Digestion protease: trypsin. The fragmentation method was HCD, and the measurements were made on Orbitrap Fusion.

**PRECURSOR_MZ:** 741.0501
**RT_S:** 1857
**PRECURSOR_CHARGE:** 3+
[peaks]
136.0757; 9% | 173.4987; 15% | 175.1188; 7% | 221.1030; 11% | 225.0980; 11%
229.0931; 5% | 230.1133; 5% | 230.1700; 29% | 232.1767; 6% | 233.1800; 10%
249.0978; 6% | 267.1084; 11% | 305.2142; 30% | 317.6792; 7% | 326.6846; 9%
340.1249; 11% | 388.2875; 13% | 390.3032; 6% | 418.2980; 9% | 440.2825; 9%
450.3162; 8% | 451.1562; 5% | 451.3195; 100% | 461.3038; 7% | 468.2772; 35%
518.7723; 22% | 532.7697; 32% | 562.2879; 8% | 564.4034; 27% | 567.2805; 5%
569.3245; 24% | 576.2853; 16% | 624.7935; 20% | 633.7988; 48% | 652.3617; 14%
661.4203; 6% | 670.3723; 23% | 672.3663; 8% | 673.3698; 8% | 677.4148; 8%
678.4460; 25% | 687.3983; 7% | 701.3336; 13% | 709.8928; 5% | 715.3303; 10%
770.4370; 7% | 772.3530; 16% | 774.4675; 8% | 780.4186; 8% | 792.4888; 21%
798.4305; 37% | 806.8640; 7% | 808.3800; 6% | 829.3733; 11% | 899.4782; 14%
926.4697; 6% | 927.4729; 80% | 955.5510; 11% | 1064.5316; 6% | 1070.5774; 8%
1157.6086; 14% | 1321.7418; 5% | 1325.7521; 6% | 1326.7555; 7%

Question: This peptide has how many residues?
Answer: 13 residues in total.

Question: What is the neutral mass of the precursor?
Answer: 2220.128 Da, which is the difference m/z − 1.00728 multiplied by 3.

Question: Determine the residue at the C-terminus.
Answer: Lysine (K)

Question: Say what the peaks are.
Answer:
y1 451.3195
y2 564.4034
y3 678.4460
y4 792.4888
y5 955.5510
y6 1070.5774
y7 1157.6086
b1 468.2772
b2 569.3245
b3 670.3723
b4 798.4305
b5 927.4729
b6 1064.5316
b6++ 532.7697
b7++ 576.2853
b8++ 633.7988
b9++ 715.3303
b10++ 772.3530
b11++ 829.3733
y3-NH3 661.4203
b3-H2O 652.3617
b4-H2O 780.4186
b7-H2O++ 567.2805
b8-H2O++ 624.7935
a1 440.2825
a4 770.4370
a5 899.4782
int HS 225.0980
int NN 229.0931
int TQ 230.1133
int EH-H2O 249.0978
int EH 267.1084
int HSD 340.1249
Imm-Y 136.0757
intact tag 305.2142

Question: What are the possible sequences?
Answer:
#1 (+304.21)-YTTQEHSDYNNIK(+304.21) | 0.99

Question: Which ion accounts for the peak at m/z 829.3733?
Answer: At m/z 829.3733 the ion is b11++, which denotes the first 11 residues (YTTQEHSDYNN), charge 2+.

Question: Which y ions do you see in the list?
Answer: y1, y2, y3, y4, y5, y6 and y7.

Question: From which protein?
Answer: Spermatogenesis associated 13 (Spata13, A0A8I6ACW7), residues 1040 to 1052.

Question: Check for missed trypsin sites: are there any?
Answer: None.